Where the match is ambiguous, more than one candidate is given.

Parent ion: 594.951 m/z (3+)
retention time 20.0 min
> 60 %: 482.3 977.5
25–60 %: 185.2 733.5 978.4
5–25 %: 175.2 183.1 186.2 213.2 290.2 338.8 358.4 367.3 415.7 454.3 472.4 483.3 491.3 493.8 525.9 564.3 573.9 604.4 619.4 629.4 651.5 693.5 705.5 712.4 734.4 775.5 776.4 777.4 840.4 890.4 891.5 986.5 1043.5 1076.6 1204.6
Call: RGGPGGPPGPLM[+15.9949]EQM[+15.9949]GGR (99%)
Molecular formula: C72H119N25O24S2 | Calculated monoisotopic mass: 1781.8301 Da | Intensity explained: 48% | Protein match: RNA-binding protein EWS (EWSR1, Q01844) | Position in protein: 615-632 | Species: Homo sapiens
Annotation: {"175.2": "y1+", "213.2": "b5++", "290.2": "b7++", "338.8": "b8++", "358.4": "b9-H2O++", "367.3": "b9++", "415.7": "b10++", "454.3": "a6+", "472.4": "b11++", "482.3": "b6+", "483.3": "b6+ iso1", "525.9": "y9++", "564.3": "y5+", "651.5": "y12++", "693.5": "y6+", "705.5": "a9+", "733.5": "b9+", "734.4": "b9+ iso1", "840.4": "y7+", "1204.6": "y11+"}

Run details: The biological material was derived from Homo sapiens. Sample details: strain: HEK293T; material: cells; extract: GFP-Trap immunoprecipitation. The peptides result from digestion with trypsin. Fragmentation was carried out by HCD, with Orbitrap Fusion as the instrument. The fragment scans are low resolution (about ±0.5 m/z).